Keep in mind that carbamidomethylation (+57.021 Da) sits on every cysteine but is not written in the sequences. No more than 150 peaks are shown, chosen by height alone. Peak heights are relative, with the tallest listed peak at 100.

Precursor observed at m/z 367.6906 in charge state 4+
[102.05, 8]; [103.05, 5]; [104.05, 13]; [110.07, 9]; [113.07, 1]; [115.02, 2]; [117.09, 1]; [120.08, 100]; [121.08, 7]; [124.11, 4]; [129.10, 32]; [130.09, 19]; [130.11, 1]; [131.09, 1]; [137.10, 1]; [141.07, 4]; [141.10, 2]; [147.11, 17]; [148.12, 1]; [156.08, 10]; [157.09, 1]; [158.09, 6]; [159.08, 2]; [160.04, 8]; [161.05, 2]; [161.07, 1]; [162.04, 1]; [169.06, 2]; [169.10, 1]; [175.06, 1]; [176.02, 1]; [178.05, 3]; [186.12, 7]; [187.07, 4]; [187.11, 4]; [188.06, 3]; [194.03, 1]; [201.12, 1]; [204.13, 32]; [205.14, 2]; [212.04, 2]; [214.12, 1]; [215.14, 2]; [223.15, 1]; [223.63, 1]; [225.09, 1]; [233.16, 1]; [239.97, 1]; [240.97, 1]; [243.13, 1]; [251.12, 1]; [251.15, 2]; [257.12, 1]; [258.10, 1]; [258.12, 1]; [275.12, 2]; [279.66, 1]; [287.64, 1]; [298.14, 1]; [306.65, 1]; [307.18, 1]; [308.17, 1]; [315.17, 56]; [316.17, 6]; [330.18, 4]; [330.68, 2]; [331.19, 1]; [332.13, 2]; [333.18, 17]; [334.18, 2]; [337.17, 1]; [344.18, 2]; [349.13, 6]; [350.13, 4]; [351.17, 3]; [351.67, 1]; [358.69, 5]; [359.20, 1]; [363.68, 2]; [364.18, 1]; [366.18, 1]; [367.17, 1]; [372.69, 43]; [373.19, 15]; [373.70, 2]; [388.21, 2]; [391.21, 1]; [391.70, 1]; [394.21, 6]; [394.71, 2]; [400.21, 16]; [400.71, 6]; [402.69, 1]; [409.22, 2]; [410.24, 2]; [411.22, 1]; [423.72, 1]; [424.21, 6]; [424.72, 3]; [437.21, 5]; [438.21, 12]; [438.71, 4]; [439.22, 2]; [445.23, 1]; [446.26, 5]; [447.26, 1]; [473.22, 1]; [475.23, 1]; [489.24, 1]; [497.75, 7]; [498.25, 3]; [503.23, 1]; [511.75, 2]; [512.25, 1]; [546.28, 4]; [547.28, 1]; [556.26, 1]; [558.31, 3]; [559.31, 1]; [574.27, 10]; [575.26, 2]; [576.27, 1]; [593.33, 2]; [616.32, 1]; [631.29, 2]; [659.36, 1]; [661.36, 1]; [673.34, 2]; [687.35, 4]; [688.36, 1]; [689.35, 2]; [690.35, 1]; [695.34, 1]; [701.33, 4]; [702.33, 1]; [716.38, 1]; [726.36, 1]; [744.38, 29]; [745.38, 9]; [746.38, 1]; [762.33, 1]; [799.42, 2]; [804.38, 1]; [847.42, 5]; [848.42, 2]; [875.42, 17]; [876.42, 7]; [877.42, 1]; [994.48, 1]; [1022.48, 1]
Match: ADLHHLGMFLEGK
ID confidence: high, 99%
Modified residues: none | Calculated monoisotopic mass: 1466.7340 Da | Precursor error: -0.5 ppm | Matched intensity: 76% | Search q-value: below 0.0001 | Precursor neutral mass: 1466.733 Da | Order taken from the database: A1-D2, L3-H4
Fragment assignments: 120.08 -> imm. F, 315.17 -> y3-H2O+, 372.69 -> b7++, 129.10 -> y1-H2O+, 204.13 -> y2+, 744.38 -> b7+, 130.09 -> y1-NH3+, 147.11 -> y1+, 875.42 -> b8+, 333.18 -> y3+, 373.19 -> b7++ M+1, 104.05 -> imm. M, 438.21 -> b8++, 574.27 -> b5+, 745.38 -> b7+ M+1, 110.07 -> imm. H, 102.05 -> imm. E, 876.42 -> b8+ M+1, 121.08 -> imm. F M+1, 186.12 -> y2-H2O+, 316.17 -> y3-H2O+ M+1, 158.09 -> y3-H2O++, 446.26 -> y4+, 847.42 -> a8+, 437.21 -> b4+, 687.35 -> b6+, 546.28 -> a5+, 187.11 -> y2-NH3+, 438.71 -> b8++ M+1, 187.07 -> b2+, 169.06 -> b2-H2O+, 205.14 -> y2+ M+1, 363.68 -> b7-H2O++, 593.33 -> y5+, 848.42 -> a8+ M+1, 373.70 -> b7++ M+2, 388.21 -> int LHH, 251.15 -> int LH, 334.18 -> y3+ M+1, 159.08 -> a2+, 439.22 -> b8++ M+2, 511.75 -> b9++, 275.12 -> int HH, 344.18 -> b6++, 409.22 -> a4+, 215.14 -> int LE-CO, 445.23 -> int HHLG, 877.42 -> b8+ M+2, 688.36 -> b6+ M+1, 308.17 -> int HLG, 130.11 -> y1-H2O+ M+1, 716.38 -> a7+, 243.13 -> int LE, 1022.48 -> b9+, 512.25 -> b9++ M+1, 659.36 -> a6+, 726.36 -> b7-H2O+, 746.38 -> b7+ M+2, 223.63 -> y4++, 287.64 -> b5++, 148.12 -> y1+ M+1, 447.26 -> y4+ M+1, 503.23 -> int DLHH, 556.26 -> b5-H2O+, 131.09 -> y1-NH3+ M+1, 547.28 -> a5+ M+1, 366.18 -> int DLH, 364.18 -> b7-H2O++ M+1, 223.15 -> int LH-CO

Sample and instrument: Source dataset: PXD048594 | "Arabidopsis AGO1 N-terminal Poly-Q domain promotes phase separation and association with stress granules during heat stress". Sampled organism(s): Arabidopsis thaliana. GFP-AGO1 was immunoprecipitated from Arabidopsis seedlings after 1 h heat stress at 37°C and its interacting proteins were identified by mass spectrometry. Enrichment was measured against Col-0 and GFP-only control IPs. Experimental condition: material: seedlings, GFP immunoprecipitate. Proteolysis was carried out with trypsin. Mass spectrometer used: Q Exactive Plus.